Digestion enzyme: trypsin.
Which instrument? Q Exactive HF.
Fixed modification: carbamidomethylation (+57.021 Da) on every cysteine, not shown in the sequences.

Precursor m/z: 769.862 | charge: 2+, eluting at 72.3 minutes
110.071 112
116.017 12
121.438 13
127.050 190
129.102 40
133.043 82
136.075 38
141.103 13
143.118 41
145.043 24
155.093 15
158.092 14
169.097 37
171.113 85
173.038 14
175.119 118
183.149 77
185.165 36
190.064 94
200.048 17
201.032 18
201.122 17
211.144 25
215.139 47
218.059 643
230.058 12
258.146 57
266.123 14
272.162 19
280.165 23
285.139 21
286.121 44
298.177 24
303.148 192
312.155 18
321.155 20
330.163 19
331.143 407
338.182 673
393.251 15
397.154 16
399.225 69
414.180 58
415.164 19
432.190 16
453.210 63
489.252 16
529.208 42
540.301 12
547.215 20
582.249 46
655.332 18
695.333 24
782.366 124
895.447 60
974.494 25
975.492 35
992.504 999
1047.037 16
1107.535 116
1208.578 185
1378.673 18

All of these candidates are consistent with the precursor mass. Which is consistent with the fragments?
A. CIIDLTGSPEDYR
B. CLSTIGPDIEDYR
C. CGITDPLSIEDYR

C

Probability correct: 99%
Fragment matches:
* 133.043 = a_1
* 136.075 = imm Y
* 143.118 = int GI-CO
* 158.092 = y_1-NH3
* 171.113 = int GI
* 175.119 = y_1
* 183.149 = int PL-CO
* 190.064 = a_2
* 200.048 = b_2-H2O
* 201.122 = int LS
* 211.144 = int PL
* 215.139 = int IT
* 218.059 = b_2
* 272.162 = int GIT
* 280.165 = int PLS-H2O
* 298.177 = int PLS
* 303.148 = a_3
* 312.155 = int ITD-H2O
* 321.155 = y_2-NH3
* 330.163 = int ITD
* 331.143 = b_3
* 338.182 = y_2
* 414.180 = b_4-H2O
* 432.190 = b_4
* 453.210 = y_3
* 529.208 = b_5-H2O
* 540.301 = int PLSIE
* 547.215 = b_5
* 582.249 = y_4
* 655.332 = int PLSIED
* 695.333 = y_5
* 782.366 = y_6
* 895.447 = y_7
* 974.494 = y_8-H2O
* 992.504 = y_8
* 1107.535 = y_9
* 1208.578 = y_10
* 1378.673 = y_12